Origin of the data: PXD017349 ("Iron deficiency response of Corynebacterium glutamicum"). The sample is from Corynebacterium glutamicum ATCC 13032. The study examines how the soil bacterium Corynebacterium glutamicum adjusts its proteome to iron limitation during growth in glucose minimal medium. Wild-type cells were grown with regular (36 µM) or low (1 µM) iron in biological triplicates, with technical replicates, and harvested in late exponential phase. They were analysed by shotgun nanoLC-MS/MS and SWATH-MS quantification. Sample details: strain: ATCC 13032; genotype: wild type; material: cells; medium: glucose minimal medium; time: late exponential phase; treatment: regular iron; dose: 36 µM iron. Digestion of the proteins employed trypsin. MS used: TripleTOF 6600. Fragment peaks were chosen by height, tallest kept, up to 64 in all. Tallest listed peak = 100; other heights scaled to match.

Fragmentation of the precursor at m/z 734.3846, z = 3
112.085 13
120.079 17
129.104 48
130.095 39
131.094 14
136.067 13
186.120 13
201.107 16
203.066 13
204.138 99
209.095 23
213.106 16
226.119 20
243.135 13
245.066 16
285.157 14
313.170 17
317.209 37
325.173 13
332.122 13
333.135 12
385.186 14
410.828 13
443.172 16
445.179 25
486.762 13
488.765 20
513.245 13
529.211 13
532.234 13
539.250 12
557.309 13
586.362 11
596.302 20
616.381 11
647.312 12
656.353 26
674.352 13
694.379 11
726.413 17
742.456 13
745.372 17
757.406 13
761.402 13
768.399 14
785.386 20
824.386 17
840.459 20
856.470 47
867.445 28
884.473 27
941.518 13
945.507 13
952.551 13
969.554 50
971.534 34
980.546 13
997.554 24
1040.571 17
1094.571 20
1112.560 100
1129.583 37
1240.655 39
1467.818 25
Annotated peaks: 204.14 y2 +GK | 761.40 y7 | 656.35 b6 | 785.39 b7 +E | 884.47 b8 +V | 997.55 b9 +L | 1112.56 b10 +D | 1240.66 b11 +K | 129.10 y1-H2O | 867.45 b8-NH3 | 1094.57 b10-H2O | 856.47 a8 | 969.55 a9
Matches:
1. GNTNLREVLDKAESDEIIGK, 90%
Calculated mass: 2200.1335 Da; Precursor mass error: -0.7 ppm; Bond coverage: 8 of 19; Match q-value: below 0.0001; Organism: Corynebacterium glutamicum; Neutral mass: 2200.132 Da